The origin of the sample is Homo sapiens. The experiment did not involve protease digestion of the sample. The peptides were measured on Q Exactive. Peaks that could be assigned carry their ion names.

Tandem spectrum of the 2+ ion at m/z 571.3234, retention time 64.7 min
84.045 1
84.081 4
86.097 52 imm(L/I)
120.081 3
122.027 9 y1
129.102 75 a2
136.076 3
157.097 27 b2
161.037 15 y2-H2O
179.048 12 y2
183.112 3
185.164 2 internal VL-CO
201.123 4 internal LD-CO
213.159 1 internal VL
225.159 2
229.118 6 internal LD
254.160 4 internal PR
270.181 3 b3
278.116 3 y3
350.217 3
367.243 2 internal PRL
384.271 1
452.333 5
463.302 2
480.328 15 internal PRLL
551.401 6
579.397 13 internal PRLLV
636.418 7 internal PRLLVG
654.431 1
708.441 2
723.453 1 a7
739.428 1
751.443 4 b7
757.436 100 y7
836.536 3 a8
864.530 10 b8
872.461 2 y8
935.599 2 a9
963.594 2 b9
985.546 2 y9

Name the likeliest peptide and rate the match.
GVLDPRLLVGC, firm

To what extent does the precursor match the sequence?
Computed m/z 571.3235, giving -0.2 ppm error.

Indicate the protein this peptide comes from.
UbiA prenyltransferase domain-containing protein 1 (UBIAD1, Q9Y5Z9), residues 77 to 87.